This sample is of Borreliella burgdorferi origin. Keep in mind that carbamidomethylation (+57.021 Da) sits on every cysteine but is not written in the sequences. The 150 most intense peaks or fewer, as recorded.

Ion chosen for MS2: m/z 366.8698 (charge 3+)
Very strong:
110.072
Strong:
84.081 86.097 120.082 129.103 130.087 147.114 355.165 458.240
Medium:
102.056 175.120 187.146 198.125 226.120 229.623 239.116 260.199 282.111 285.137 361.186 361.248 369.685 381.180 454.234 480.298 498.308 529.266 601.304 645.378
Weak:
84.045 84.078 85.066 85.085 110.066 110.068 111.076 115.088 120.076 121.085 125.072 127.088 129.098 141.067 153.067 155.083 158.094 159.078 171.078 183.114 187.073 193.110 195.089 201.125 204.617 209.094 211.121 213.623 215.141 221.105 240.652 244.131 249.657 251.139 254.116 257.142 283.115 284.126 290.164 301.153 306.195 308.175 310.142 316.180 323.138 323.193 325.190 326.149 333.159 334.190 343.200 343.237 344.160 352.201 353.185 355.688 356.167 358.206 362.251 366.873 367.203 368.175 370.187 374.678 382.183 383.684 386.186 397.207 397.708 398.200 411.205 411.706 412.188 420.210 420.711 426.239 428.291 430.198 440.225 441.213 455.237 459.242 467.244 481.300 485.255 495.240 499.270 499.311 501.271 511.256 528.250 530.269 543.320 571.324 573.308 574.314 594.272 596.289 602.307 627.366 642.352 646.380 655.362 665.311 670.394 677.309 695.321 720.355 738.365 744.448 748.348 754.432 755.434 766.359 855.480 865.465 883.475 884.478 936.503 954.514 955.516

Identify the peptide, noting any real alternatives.
W(+15.99)IDLGHTIK (95%)

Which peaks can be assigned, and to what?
{"147.114": "y1", "260.199": "y2", "361.248": "y3", "498.308": "y4", "249.657": "y4 2+", "601.304": "b5", "738.365": "b6", "369.685": "b6 2+", "420.210": "b7 2+", "129.103": "y1-H2O", "130.087": "y1-NH3", "343.237": "y3-H2O", "480.298": "y4-H2O", "240.652": "y4-H2O 2+", "720.355": "b6-H2O", "411.205": "b7-H2O 2+", "573.308": "a5", "366.873": "parent 3+", "308.175": "int. LGH", "334.190": "int. HTI-H2O", "352.201": "int. HTI", "84.081": "K-NH3 immonium", "86.097": "L/I immonium", "110.072": "H immonium", "85.085": "K-NH3 immonium isotope", "111.076": "H immonium isotope", "362.251": "y3 isotope", "370.187": "b6 2+ isotope", "411.706": "b7-H2O 2+ isotope", "420.711": "b7 2+ isotope", "481.300": "y4-H2O isotope", "499.311": "y4 isotope", "574.314": "a5 isotope", "602.307": "b5 isotope"}

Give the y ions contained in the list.
y1, y2, y3 and y4.

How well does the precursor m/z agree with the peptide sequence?
Computed m/z 366.8696, giving +0.6 ppm error.